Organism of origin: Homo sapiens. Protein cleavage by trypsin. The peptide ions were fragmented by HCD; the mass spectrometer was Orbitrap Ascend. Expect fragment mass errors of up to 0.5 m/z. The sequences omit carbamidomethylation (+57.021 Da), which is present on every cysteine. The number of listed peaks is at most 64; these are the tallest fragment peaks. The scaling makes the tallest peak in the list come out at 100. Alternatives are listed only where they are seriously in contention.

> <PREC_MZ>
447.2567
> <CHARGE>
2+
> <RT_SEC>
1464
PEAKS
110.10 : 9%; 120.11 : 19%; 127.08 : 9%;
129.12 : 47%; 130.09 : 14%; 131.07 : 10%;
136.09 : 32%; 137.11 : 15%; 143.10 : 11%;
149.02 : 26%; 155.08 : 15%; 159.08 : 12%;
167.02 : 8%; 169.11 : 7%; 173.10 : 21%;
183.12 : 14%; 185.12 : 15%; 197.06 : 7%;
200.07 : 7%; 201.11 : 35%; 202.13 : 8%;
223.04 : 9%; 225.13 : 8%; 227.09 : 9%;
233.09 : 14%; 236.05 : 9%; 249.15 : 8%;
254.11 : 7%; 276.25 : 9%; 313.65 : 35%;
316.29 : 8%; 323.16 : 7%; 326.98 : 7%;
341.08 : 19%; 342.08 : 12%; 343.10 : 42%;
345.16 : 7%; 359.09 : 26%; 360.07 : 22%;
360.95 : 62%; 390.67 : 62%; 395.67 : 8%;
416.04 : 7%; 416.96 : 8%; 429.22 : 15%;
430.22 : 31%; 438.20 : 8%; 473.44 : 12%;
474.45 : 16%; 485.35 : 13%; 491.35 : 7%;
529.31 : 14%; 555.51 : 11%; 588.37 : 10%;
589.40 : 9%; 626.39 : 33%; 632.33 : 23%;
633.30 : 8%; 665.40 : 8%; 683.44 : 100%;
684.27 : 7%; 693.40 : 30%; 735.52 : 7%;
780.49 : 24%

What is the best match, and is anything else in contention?
1. LPGPVSSAR(+10.01): very strong, 99%

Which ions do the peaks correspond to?
185.12 y1, 343.10 y3, 430.22 y4, 529.31 y5, 626.39 y6, 313.65 y6^2, 683.44 y7, 780.49 y8, 390.67 y8^2, 665.40 y7-H2O, 183.12 a2, 438.20 precursor-H2O^2, 684.27 y7 iso1

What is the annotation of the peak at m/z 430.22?
m/z 430.22 represents y4, namely the last 4 residues (SSAR), charge 1+.

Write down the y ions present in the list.
y1, y3, y4, y5, y6, y7 and y8.

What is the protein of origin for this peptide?
UPF0488 protein C8orf33 (C8orf33, Q9H7E9), residues 28 to 36.

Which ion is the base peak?
m/z 683.44 is labelled y7, which refers to the last 7 residues (GPVSSAR), charge 1+.